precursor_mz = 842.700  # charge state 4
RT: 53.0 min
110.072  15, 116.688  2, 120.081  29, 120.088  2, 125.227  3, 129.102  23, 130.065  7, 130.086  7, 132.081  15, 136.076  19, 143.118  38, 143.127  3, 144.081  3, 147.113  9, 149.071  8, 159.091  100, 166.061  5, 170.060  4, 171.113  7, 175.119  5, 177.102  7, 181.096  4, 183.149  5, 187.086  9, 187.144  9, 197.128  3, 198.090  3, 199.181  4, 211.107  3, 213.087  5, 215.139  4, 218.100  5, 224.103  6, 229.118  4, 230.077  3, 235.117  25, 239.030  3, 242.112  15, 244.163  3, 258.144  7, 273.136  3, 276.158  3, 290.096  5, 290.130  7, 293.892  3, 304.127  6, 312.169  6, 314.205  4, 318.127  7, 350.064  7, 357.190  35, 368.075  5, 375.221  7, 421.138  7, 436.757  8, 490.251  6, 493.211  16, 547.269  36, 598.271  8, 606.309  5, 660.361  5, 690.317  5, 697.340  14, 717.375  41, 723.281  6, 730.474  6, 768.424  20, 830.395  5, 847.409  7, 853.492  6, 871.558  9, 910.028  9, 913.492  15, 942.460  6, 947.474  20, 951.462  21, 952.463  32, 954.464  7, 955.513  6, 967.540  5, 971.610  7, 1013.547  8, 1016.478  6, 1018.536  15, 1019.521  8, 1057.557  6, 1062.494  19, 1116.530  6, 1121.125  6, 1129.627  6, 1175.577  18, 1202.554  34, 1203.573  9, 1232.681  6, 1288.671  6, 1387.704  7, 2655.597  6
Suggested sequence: IWMWC(cam)VPHPKKPGHILVLLDTEGLGDVEK [very likely, 90%]
Elemental formula: C156H243N39O40S2; Matched intensity: 33%; Bond coverage: 13 of 28; Source protein: Guanylate-binding protein 1 (GBP1, P32455); Residues: 78-106; Residues whose order the peaks leave open: I1-H8, P9-L16, T21-E22
Fragment annotation:
147.113  y1 +K
276.158  y2 +E
375.221  y3 +V
490.251  y4 +D
547.269  y5 +G
660.361  y6 +L
717.375  y7 +G
947.474  y9 +TE
1062.494  y10 +D
1175.577  y11 +L
1288.671  y12 +L
1387.704  y13 +V
1129.627  y21²⁺
129.102  y1-H2O
130.086  y1-NH3
258.144  y2-H2O
1121.125  y21-NH3²⁺
110.072  imm. H
159.091  imm. W

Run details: The sample was taken from Homo sapiens. The peptide ions were fragmented by HCD.